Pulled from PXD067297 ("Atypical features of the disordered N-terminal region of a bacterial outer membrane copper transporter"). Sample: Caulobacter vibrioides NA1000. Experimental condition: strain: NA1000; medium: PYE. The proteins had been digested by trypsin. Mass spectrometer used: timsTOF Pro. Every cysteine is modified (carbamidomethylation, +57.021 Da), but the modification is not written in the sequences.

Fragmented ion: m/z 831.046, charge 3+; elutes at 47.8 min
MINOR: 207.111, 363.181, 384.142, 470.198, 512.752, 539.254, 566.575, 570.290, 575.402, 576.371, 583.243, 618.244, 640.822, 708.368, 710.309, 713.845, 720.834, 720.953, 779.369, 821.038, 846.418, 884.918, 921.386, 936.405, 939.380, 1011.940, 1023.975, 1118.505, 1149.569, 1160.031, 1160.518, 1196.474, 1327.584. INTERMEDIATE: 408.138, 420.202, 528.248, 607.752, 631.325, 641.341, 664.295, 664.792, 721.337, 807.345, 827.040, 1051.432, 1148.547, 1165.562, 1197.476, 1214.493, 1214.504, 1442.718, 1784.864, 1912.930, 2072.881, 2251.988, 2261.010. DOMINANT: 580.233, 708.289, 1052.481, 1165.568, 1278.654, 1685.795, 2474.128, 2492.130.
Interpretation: [Gln->pyro-Glu]-QLCDEH[Oxidation]GVLLIYDEVQCGMGR (90%)
Modified residues: cyclisation to pyroglutamate on the N-terminus and oxidation on H6; Calculated mass: 2490.0978 Da; Share of listed intensity explained: 29%; Protein's organism: Caulobacter vibrioides; Order not fixed by the main ion series: Q1-L9, M19-R21
Annotated peaks:
207.111 → b2-H2O
363.181 → y3
408.138 → int YDE
420.202 → y4
580.233 → y5
607.752 → y10^2+
664.295 → y11^2+
664.792 → y11^2+ M+1
708.289 → y6
720.834 → b12^2+
807.345 → y7
846.418 → y15-H2O^2+
936.405 → y8
1051.432 → b9
1196.474 → y10-H2O
1197.476 → y10-NH3
1214.493 → y10
1327.584 → y11